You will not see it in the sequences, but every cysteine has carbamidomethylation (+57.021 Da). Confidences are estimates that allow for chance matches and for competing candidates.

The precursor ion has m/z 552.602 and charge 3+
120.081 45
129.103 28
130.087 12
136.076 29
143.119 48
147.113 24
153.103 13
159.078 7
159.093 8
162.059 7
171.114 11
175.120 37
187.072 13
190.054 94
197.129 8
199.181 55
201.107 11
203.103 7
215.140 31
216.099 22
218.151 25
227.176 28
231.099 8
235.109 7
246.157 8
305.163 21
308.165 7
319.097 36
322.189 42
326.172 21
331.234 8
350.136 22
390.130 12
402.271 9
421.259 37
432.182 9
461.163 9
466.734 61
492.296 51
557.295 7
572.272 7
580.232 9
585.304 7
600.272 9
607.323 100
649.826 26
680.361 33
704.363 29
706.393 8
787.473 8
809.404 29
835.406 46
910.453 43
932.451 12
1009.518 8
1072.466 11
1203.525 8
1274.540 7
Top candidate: (ac)-M(ox)EITNVTEYDAIAK (99%)
Calculated monoisotopic mass: 1654.7760 Da; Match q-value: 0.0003; Stretches of unproven order: T4-N5, Y9-D10
Explained peaks:
  147.113 y(1) +K
  218.151 y(2) +A
  331.234 y(3) +I
  402.271 y(4) +A
  680.361 y(6) +YD
  809.404 y(7) +E
  910.453 y(8) +T
  1009.518 y(9) +V
  190.054 b(1) +(ac)-M(ox)
  319.097 b(2) +E
  432.182 b(3) +I
  129.103 y(1)-H2O
  130.087 y(1)-NH3
  162.059 a(1)
  350.136 internal YDA
  136.076 imm(Y)

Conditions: The sample comes from Arabidopsis thaliana. Experimental condition: strain: Col-0; genotype: wild type; material: seedlings (cotyledons); treatment: none (no lincomycin); time: 6 days after sowing; extract: soluble protein fraction. Digested with trypsin. Which instrument? Q Exactive.